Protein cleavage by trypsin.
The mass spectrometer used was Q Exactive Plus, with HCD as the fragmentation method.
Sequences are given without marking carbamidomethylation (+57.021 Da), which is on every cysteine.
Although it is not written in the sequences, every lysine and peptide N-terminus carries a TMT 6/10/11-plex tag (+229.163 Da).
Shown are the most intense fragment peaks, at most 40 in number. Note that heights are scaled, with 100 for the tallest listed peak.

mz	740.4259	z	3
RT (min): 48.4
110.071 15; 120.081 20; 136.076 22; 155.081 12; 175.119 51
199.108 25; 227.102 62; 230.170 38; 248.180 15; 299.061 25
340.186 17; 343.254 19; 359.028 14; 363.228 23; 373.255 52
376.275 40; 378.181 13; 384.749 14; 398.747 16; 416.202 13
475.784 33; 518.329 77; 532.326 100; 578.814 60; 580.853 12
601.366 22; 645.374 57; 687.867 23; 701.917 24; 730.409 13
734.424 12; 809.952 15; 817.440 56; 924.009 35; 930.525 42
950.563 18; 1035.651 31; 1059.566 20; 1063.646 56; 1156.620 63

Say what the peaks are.
y_1 +R at 175.119 | y_3 +VV at 373.255 | y_5 +LD at 601.366 | y_6 +E at 730.409 | y_7 +S at 817.440 | y_8 +L at 930.525 | y_9 +E at 1059.566 | y_10 +P at 1156.620 | y_10++ at 578.814 | b_1 +L at 343.254 | b_4++ +RPE at 363.228 | b_5++ +A at 398.747 | b_7 +PG at 950.563 | b_7++ at 475.784 | b_8 +L at 1063.646 | b_8++ at 532.326 | b_9++ +P at 580.853 | b_10++ +E at 645.374 | b_11++ +L at 701.917 | b_13++ +SE at 809.952 | b_15++ +LD at 924.009 | a_8 at 1035.651 | p-H2O+++ at 734.424 | internal-PG at 155.081 | internal-PE-CO at 199.108 | internal-PE at 227.102 | internal-LPE at 340.186 | tag ion at 230.170

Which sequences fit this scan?
LRPEAPGLPELSELDVVR (confident)

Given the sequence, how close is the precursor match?
By calculation the m/z is 740.4248, which means an error of +1.6 ppm.

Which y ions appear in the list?
y1, y3, y5, y6, y7, y8, y9 and y10.

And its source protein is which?
glycine dehydrogenase (aminomethyl-transferring) (E8L03_06065, A0ABX6NFY4), residues 33 to 50 (other genes whose proteins hold it: 1).

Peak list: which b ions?
b1, b4, b5, b7, b8, b9, b10, b11, b13 and b15.